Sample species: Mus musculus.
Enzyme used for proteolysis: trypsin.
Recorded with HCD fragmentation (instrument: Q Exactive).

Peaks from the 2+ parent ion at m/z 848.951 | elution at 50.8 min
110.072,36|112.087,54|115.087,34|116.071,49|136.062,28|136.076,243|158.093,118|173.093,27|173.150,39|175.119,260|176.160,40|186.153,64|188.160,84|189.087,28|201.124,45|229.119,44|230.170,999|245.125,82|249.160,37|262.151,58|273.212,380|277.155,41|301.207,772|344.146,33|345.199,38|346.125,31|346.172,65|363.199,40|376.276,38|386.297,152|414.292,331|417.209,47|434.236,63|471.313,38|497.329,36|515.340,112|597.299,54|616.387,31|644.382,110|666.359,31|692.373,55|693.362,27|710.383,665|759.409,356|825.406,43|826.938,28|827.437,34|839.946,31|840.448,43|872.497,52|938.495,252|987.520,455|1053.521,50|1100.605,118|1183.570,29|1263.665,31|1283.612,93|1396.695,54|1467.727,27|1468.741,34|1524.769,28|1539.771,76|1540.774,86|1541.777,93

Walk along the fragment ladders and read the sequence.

Precursor neutral mass is 1695.887 Da (m/z 848.951, charge state 2+).

y series (read from the C-terminus; start 19.018, water plus a proton):
y1 175.119: +156.101 = R
y2 262.151: +87.032 = S
y3 363.199: +101.048 = T
y4 434.236: +71.037 = A
y5 597.299: +163.063 = Y
y6 710.383: +113.084 = L/I
y7 825.406: +115.023 = D
y8 938.495: +113.089 = L/I
y9 1053.521: +115.026 = D
y11 1283.612: +230.091 = tentatively E + T, or M + V, order unknown
y12 1396.695: +113.083 = L/I
Remainder from the last y ion to MH+: 300.20 = A with the terminal +229.16

The b ladder begins at 1.007 (a proton) and is read from the N-terminus:
b1 301.207: +300.200 = A with the terminal +229.16
b2 414.292: +113.085 = L/I
b3 515.340: +101.048 = T
b4 644.382: +129.042 = E
b5 759.409: +115.027 = D
b6 872.497: +113.088 = L/I
b7 987.520: +115.023 = D
b8 1100.605: +113.085 = L/I
b9 1263.665: +163.060 = Y

Spectrum assigned to (tmt)-AITEDLDLYATSR (calc. 1695.888 Da). The masses do not tell L from I, so that choice is not read from the ladders.

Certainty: 99%
Fragment matches:
- 230.170: tag ion
- 301.207: b1
- 710.383: y6
- 987.520: b7
- 273.212: a1
- 759.409: b5
- 414.292: b2
- 175.119: y1
- 938.495: y8
- 136.076: imm(Y)
- 386.297: a2
- 158.093: y1-NH3
- 1100.605: b8
- 515.340: b3
- 644.382: b4
- 1283.612: y11
- 245.125: y2-NH3
- 346.172: y3-NH3
- 434.236: y4
- 262.151: y2
- 692.373: y6-H2O
- 597.299: y5
- 1396.695: y12
- 112.087: imm(R-NH3)
- 872.497: b6
- 1053.521: y9
- 417.209: y4-NH3
- 201.124: int DL-CO
- 229.119: int DL
- 825.406: y7
- 840.448: parent-H2O²⁺ M+1
- 277.155: int LY
- 363.199: y3
- 249.160: int LY-CO
- 497.329: b3-H2O
- 344.146: int DLD
- 616.387: a4
- 839.946: parent-H2O²⁺
- 1263.665: b9
- 346.125: int TED
- 189.087: int TS
- 693.362: y6-NH3
- 173.093: int AT